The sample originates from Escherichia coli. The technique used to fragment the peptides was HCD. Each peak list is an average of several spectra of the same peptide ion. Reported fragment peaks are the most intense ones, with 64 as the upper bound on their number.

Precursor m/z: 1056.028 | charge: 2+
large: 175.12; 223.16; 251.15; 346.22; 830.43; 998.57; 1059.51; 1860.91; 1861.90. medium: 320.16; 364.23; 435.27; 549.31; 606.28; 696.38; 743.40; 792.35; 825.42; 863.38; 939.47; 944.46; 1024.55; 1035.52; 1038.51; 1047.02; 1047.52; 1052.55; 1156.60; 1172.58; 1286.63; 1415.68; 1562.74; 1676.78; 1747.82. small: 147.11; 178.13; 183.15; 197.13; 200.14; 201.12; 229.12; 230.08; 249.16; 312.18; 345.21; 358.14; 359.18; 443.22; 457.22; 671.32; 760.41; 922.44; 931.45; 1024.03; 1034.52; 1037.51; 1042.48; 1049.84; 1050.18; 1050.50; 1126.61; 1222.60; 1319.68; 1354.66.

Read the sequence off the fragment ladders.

In neutral form, the 2+ precursor at m/z 1056.028 has a mass of 2110.041 Da.

Here is the y series, read from the C-terminus and starting from water plus a proton (19.018):
y1 175.12: +156.10 = R
y2 312.18: +137.06 = H
y3 443.22: +131.04 = M
y4 606.28: +163.06 = Y
y? 792.35: +186.07 = a gap, perhaps W, or A + D, or E + G
y? 863.38: +71.03 = A
y? 1059.51: +196.13 = a gap, perhaps P + V
y? 1172.58: +113.07 = L/I
y? 1286.63: +114.05 = N
y? 1415.68: +129.05 = E
y? 1562.74: +147.06 = F
y? 1676.78: +114.04 = N
y? 1747.82: +71.04 = A
y? 1860.91: +113.09 = L/I
Last y ion to whole peptide (MH+): 250.14 = a gap, perhaps H + L/I

b series | from N-terminus | start H+ (1.007):
b2 251.15: +250.14 = a gap, perhaps H + L/I
b3 364.23: +113.08 = L/I
b4 435.27: +71.04 = A
b5 549.31: +114.04 = N
b6 696.38: +147.07 = F
b7 825.42: +129.04 = E
b8 939.47: +114.05 = N
b9 1052.55: +113.08 = L/I

From these steps alone: [250.14 Da]LANFENL[196.13 Da]A[186.07 Da]YMHR. Any L could be I.

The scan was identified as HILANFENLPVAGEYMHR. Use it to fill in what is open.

250.14 = HI (calculated 250.143)
196.13 = PV (calculated 196.121)
186.07 = GE (calculated 186.064)
The peptide's calculated mass is 2110.042 Da.

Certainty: almost certain, 99%
Fragment matches:
y_1	175.12
y_2	312.18
y_3	443.22
y_4	606.28
y_6	792.35
y_7	863.38
y_9	1059.51
y_10	1172.58
y_11	1286.63
y_12	1415.68
y_13	1562.74
y_14	1676.78
y_15	1747.82
y_16	1860.91
b_2	251.15
b_3	364.23
b_4	435.27
b_5	549.31
b_6	696.38
b_7	825.42
b_8	939.47
b_9	1052.55
y_9-17	1042.48
b_3-18	346.22
b_8-17	922.44
b_9-17	1035.52
a_2	223.16
a_9	1024.55
precursor-18^2	1047.02
precursor-17^2	1047.52
PV internal	197.13
y_16+i	1861.90